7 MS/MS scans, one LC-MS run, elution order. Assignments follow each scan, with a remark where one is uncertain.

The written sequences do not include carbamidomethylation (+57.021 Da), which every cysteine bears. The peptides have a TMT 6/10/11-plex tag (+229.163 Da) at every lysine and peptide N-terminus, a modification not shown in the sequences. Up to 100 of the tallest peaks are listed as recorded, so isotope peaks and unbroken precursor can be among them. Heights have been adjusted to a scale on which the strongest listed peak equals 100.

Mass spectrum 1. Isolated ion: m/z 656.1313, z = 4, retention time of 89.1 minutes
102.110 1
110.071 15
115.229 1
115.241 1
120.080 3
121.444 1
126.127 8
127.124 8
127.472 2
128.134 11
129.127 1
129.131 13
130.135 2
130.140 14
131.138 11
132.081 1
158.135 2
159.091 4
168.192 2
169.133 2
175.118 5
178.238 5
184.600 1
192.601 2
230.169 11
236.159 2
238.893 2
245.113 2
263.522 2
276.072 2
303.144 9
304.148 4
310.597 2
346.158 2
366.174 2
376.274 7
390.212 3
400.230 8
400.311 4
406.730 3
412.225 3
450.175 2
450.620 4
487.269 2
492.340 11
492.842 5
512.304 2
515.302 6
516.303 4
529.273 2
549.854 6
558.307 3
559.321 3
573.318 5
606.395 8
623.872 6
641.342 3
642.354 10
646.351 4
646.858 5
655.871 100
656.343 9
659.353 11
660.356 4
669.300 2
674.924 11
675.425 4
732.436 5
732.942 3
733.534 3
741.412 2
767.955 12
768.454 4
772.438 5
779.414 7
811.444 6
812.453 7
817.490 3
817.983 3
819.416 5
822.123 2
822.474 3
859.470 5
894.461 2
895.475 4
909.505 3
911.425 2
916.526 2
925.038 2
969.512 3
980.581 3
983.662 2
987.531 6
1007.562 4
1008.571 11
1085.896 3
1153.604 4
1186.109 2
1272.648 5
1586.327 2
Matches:
* QEATLSQVADHLDHIKK via the M+1 peak [0.99]
PTMs: only the fixed ones; Neutral mass: 2620.496 Da (M+1 peak); Residues whose order the peaks leave open: Q1-E2, H14-I15
Ion assignments: [(376.274, "y1"), (733.534, "y2"), (492.340, "y4++"), (549.854, "y5++"), (606.395, "y6++"), (674.924, "y7++"), (732.436, "y8++"), (767.955, "y9++"), (512.304, "y9+++"), (817.490, "y10++"), (925.038, "y12++"), (487.269, "b2"), (558.307, "b3"), (659.353, "b4"), (772.438, "b5"), (859.470, "b6"), (987.531, "b7"), (1272.648, "b10"), (819.416, "b13++"), (916.526, "y12-NH3++"), (641.342, "b4-H2O"), (969.512, "b7-H2O"), (366.174, "internal DHL"), (110.071, "imm. H"), (230.169, "tag ion"), (126.127, "reporter"), (127.124, "reporter"), (128.134, "reporter"), (129.127, "reporter"), (129.131, "reporter"), (130.135, "reporter"), (130.140, "reporter"), (131.138, "reporter"), (492.842, "y4++ isotope"), (660.356, "b4 isotope"), (675.425, "y7++ isotope"), (732.942, "y8++ isotope"), (768.454, "y9++ isotope")]

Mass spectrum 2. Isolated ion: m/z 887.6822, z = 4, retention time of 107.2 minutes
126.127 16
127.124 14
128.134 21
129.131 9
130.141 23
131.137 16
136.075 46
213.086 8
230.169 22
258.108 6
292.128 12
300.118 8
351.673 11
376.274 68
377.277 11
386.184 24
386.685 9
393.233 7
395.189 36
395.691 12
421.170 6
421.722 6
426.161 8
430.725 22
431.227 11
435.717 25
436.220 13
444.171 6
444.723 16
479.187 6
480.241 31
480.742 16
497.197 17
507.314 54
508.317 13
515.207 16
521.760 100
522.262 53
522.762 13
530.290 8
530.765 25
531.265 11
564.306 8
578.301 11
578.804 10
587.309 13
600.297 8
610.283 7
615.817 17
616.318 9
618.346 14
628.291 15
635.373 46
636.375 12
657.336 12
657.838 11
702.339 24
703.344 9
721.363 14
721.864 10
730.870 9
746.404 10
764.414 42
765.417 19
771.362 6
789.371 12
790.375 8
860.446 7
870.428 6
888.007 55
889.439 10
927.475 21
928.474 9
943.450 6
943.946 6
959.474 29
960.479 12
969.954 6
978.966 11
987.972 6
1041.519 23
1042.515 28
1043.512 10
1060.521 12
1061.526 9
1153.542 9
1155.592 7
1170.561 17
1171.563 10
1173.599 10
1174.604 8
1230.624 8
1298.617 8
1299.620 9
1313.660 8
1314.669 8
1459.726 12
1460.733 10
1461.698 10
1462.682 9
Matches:
* YHGDSVATLGTQPDSGSAIYQENYEQMK [0.99]
PTMs: only the fixed ones; Mass error: +0.5 ppm; Protein's organism: Felis catus; Neutral mass: 3546.700 Da; Residues whose order the peaks leave open: T11-Q12, P13-Y20
Ion assignments: [(376.274, "y1"), (507.314, "y2"), (635.373, "y3"), (764.414, "y4"), (927.475, "y5"), (1041.519, "y6"), (1170.561, "y7"), (1298.617, "y8"), (393.233, "b1"), (530.290, "b2"), (587.309, "b3"), (702.339, "b4"), (351.673, "b4++"), (789.371, "b5"), (395.189, "b5++"), (444.723, "b6++"), (959.474, "b7"), (480.241, "b7++"), (1060.521, "b8"), (530.765, "b8++"), (1173.599, "b9"), (1230.624, "b10"), (615.817, "b10++"), (1459.726, "b12"), (618.346, "y3-NH3"), (746.404, "y4-H2O"), (1153.542, "y7-NH3"), (771.362, "b5-H2O"), (386.184, "b5-H2O++"), (870.428, "b6-H2O"), (435.717, "b6-H2O++"), (1042.515, "b8-H2O"), (521.760, "b8-H2O++"), (1155.592, "b9-H2O"), (578.301, "b9-H2O++"), (1313.660, "b11-H2O"), (657.336, "b11-H2O++"), (721.363, "b12-H2O++"), (978.966, "b18-NH3++"), (213.086, "internal PD"), (258.108, "internal QE"), (292.128, "internal YQ"), (300.118, "internal PDS"), (421.170, "internal YQE"), (444.171, "internal PDSGS"), (515.207, "internal PDSGSA"), (136.075, "imm. Y"), (230.169, "tag ion"), (126.127, "reporter"), (127.124, "reporter"), (128.134, "reporter"), (129.131, "reporter"), (130.141, "reporter"), (131.137, "reporter"), (377.277, "y1 isotope"), (386.685, "b5-H2O++ isotope"), (395.691, "b5++ isotope"), (436.220, "b6-H2O++ isotope"), (480.742, "b7++ isotope"), (508.317, "y2 isotope"), (522.262, "b8-H2O++ isotope"), (522.762, "b8-H2O++ 2nd isotope"), (531.265, "b8++ isotope"), (578.804, "b9-H2O++ isotope"), (616.318, "b10++ isotope"), (636.375, "y3 isotope"), (657.838, "b11-H2O++ isotope"), (703.344, "b4 isotope"), (721.864, "b12-H2O++ isotope"), (765.417, "y4 isotope"), (790.375, "b5 isotope"), (928.474, "y5 isotope"), (960.479, "b7 isotope"), (1043.512, "b8-H2O isotope"), (1061.526, "b8 isotope"), (1171.563, "y7 isotope"), (1174.604, "b9 isotope"), (1299.620, "y8 isotope"), (1314.669, "b11-H2O isotope"), (1460.733, "b12 isotope")]

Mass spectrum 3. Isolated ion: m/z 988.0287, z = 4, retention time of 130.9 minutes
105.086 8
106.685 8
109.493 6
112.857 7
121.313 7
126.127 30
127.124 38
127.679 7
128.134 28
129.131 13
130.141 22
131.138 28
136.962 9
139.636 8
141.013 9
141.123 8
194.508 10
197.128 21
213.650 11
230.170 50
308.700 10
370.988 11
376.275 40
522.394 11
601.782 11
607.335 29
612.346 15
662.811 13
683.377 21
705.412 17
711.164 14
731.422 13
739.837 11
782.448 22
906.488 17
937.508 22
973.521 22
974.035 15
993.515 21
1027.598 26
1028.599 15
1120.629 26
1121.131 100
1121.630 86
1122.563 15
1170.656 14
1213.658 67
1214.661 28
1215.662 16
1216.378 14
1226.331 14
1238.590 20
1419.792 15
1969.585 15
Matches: unknown
Neutral mass: 3948.086 Da

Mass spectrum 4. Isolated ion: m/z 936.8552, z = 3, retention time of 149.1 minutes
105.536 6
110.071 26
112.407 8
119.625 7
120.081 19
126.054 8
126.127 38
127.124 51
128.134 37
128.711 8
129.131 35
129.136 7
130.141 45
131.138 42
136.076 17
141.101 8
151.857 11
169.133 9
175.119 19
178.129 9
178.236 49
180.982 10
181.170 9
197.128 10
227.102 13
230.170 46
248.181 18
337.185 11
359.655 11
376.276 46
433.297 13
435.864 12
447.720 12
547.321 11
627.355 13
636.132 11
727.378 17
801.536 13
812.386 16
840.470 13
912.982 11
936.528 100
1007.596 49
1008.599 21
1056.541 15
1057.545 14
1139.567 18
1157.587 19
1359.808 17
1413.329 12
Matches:
* DPVGEISETPPPPAALPVALPAVANR via the M+1 peak [0.90]
PTMs: only the fixed ones; Protein's organism: Felis catus; Neutral mass: 2807.544 Da (M+1 peak); Residues whose order the peaks leave open: D1-E5, S7-E8, P13-L16, P17-L20, P21-N25
Ion assignments: [(175.119, "y1"), (627.355, "y6"), (1007.596, "y10"), (1359.808, "y14"), (727.378, "b5"), (840.470, "b6"), (1056.541, "b8"), (1157.587, "b9"), (1139.567, "b9-H2O"), (337.185, "internal PPAA"), (547.321, "internal PPPAAL"), (230.170, "tag ion"), (126.127, "reporter"), (127.124, "reporter"), (128.134, "reporter"), (129.131, "reporter"), (129.136, "reporter"), (130.141, "reporter"), (131.138, "reporter"), (1008.599, "y10 isotope"), (1057.545, "b8 isotope")]

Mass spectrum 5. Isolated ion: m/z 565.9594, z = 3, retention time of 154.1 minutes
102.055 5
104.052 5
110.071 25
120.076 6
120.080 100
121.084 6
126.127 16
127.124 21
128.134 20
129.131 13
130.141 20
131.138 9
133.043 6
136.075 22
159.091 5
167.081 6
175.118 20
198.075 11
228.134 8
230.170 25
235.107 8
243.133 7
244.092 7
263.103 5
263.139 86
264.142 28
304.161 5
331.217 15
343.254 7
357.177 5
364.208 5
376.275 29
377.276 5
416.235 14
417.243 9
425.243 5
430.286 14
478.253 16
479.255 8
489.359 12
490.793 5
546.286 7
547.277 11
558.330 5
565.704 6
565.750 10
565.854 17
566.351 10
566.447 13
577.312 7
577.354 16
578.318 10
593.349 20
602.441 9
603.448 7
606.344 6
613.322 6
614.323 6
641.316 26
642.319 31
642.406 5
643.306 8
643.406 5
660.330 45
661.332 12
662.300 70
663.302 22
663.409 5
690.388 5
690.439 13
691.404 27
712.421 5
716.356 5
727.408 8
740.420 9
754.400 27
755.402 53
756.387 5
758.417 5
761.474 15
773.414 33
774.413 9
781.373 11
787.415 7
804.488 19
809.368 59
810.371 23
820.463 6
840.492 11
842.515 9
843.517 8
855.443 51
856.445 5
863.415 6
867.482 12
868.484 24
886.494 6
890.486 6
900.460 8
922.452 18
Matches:
* ADMDFLLNELER via the M+1 peak [0.99]
PTMs: only the fixed ones; Protein's organism: Felis catus; Neutral mass: 1694.856 Da (M+1 peak); Residues whose order the peaks leave open: A1-D2
Ion assignments: [(175.118, "y1"), (304.161, "y2"), (417.243, "y3"), (546.286, "y4"), (660.330, "y5"), (773.414, "y6"), (886.494, "y7"), (416.235, "b2"), (547.277, "b3"), (662.300, "b4"), (809.368, "b5"), (922.452, "b6"), (642.319, "y5-H2O"), (643.306, "y5-NH3"), (755.402, "y6-H2O"), (756.387, "y6-NH3"), (868.484, "y7-H2O"), (781.373, "a5"), (357.177, "internal LNE"), (102.055, "imm. E"), (104.052, "imm. M"), (120.080, "imm. F"), (230.170, "tag ion"), (126.127, "reporter"), (127.124, "reporter"), (128.134, "reporter"), (129.131, "reporter"), (130.141, "reporter"), (131.138, "reporter"), (121.084, "imm. F isotope"), (661.332, "y5 isotope"), (663.302, "b4 isotope"), (774.413, "y6 isotope"), (810.371, "b5 isotope")]

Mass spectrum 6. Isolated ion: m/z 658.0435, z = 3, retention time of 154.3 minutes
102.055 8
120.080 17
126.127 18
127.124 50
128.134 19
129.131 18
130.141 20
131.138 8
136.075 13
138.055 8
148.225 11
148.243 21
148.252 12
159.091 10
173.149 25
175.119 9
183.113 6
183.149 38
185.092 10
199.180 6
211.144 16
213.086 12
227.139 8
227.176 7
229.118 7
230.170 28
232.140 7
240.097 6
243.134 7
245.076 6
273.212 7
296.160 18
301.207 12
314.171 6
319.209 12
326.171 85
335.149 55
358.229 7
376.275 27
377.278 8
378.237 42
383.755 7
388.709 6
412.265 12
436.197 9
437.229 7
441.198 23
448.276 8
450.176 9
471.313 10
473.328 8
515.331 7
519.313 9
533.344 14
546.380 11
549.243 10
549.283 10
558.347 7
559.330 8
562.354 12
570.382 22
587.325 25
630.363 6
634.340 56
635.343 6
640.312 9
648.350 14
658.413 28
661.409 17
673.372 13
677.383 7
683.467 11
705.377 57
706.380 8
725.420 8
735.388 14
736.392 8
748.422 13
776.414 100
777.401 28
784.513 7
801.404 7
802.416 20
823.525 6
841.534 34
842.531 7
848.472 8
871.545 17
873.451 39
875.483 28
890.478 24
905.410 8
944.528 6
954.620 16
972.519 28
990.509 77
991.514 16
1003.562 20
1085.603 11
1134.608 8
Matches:
* QIVLTGILEQVVN(+0.98)CR [0.90]
PTMs: deamidation on N13; Mass error: +3.1 ppm; Protein's organism: Felis catus; Neutral mass: 1971.109 Da; Residues whose order the peaks leave open: E9-V11
Ion assignments: [(175.119, "y1"), (335.149, "y2"), (450.176, "y3"), (549.243, "y4"), (905.410, "y7"), (358.229, "b1"), (471.313, "b2"), (570.382, "b3"), (683.467, "b4"), (784.513, "b5"), (841.534, "b6"), (954.620, "b7"), (823.525, "b6-H2O"), (102.055, "imm. E"), (230.170, "tag ion"), (126.127, "reporter"), (127.124, "reporter"), (128.134, "reporter"), (129.131, "reporter"), (130.141, "reporter"), (131.138, "reporter"), (842.531, "b6 isotope")]

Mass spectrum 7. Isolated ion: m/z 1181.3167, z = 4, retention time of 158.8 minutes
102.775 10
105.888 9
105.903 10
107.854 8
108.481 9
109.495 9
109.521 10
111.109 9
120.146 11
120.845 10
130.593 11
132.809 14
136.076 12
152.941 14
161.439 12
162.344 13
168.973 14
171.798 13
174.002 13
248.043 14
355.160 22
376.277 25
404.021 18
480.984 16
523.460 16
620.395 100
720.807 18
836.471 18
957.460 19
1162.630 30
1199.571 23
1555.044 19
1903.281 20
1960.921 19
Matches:
* MTFQGYQNIQNWPENTNFCFEPEQLVNPTQTDPFK via the M+1 peak [0.45]
* other [0.55]
Neutral mass: 4721.238 Da (M+1 peak)
Ion assignments: [(376.277, "y1"), (620.395, "y3"), (836.471, "y5"), (1162.630, "y8"), (1199.571, "b8"), (355.160, "internal PEQ"), (136.076, "imm. Y")]

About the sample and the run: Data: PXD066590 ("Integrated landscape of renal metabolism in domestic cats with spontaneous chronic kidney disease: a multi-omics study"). The sample originates from Felis catus. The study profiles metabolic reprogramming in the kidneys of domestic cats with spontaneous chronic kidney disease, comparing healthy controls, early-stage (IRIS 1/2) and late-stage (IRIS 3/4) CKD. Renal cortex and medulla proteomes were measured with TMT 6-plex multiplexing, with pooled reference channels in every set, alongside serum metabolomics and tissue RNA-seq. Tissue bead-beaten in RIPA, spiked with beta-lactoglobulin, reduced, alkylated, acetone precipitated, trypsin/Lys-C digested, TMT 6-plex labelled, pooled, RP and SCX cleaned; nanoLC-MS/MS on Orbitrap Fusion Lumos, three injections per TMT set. Conditions of this sample: material: kidney cortex. The protease here was trypsin. Instrument | Orbitrap Fusion Lumos.